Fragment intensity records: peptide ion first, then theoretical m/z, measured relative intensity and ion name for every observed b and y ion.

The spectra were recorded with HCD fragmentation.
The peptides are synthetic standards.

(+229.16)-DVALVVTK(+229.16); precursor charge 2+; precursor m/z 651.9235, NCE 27
345.197 57 b1
376.276 44 y1
444.266 55 b2
477.323 68 y2
515.303 63 b3
576.392 100 y3
628.387 83 b4
675.460 90 y4
727.455 79 b5
788.544 39 y5
826.524 47 b6
859.581 43 y6
927.571 14 b7
958.650 22 y7

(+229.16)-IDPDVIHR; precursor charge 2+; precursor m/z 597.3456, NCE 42
175.119 79 y1
312.178 8 y2
343.254 22 b1
425.262 7 y3
458.281 94 b2
510.290 1 b7^2+
524.330 65 y4
555.334 2 b3
639.357 2 y5
670.361 68 b4
736.410 100 y6
769.429 28 b5
851.437 4 y7
882.513 11 b6
1019.572 2 b7

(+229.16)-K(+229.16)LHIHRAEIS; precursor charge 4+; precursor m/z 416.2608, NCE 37
106.050 27 y1
110.071 59 immonium H
219.134 2 y2
279.862 5 b3^3+
294.218 28 b1^2+
348.177 3 y3
350.760 51 b2^2+
356.690 5 y6^2+
359.205 2 y9^3+
363.243 3 b5^3+
415.277 22 b6^3+
419.289 100 b3^2+
438.956 14 b7^3+
475.831 15 b4^2+
481.970 64 b8^3+
544.361 11 b5^2+
575.315 7 y5
587.428 5 b1
700.512 4 b2
712.374 14 y6
722.451 2 b8^2+
825.458 2 y7
837.571 2 b3

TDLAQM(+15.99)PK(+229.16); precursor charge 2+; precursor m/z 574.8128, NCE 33
217.082 10 b2
330.166 21 b3
374.715 7 y4^2+
376.276 10 y1
401.203 8 b4
410.233 3 y5^2+
466.775 3 y6^2+
473.328 100 y2
529.262 5 b5
620.364 24 y3
676.297 4 b6
748.422 12 y4
819.460 7 y5

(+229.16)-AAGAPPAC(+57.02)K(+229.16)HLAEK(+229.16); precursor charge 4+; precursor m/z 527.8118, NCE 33
301.207 3 b1
345.223 1 y4^2+
376.276 15 y1
413.753 10 y5^2+
429.266 14 b3
448.600 7 y7^3+
473.936 74 b10^3+
500.303 100 b4
504.630 6 y9^3+
505.318 31 y2
511.631 47 b11^3+
535.310 24 b12^3+
536.981 51 y10^3+
576.355 86 y3
578.324 7 b13^3+
592.382 10 y6^2+
597.356 2 b5
641.871 46 b9^2+
672.397 16 y7^2+
689.440 27 y4
707.916 18 y8^2+
710.400 16 b10^2+
756.442 47 y9^2+
765.446 5 b7
804.968 9 y10^2+
826.498 6 y5

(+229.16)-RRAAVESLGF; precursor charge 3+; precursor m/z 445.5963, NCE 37
166.086 100 y1
223.108 37 y2
271.690 3 b2^2+
307.208 2 b3^2+
342.727 6 b4^2+
386.271 3 b1
392.261 11 b5^2+
456.782 88 b6^2+
500.298 64 b7^2+
556.841 17 b8^2+
585.351 23 b9^2+
912.558 3 b6
999.590 2 b7

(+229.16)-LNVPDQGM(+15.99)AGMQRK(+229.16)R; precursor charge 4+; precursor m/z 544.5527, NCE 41
175.119 8 y1
343.254 24 b1
359.217 2 y7^3+
457.297 100 b2
469.922 2 y10^3+
474.292 1 y5^2+
502.803 7 y6^2+
532.377 1 y2
538.321 12 y7^2+
556.366 45 b3
640.350 3 y9^2+
704.379 2 y10^2+
761.893 1 y11^2+
768.445 10 b5

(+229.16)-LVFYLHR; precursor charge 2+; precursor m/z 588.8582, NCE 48
175.119 86 y1
312.178 12 y2
343.254 100 b1
425.262 5 y3
442.323 84 b2
588.325 5 y4
589.391 67 b3
735.394 7 y5
752.454 22 b4

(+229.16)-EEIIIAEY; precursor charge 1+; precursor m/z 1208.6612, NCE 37
359.213 16 b1
488.255 100 b2
601.339 85 b3
714.424 59 b4
827.508 17 b5
898.545 7 b6
1027.587 2 b7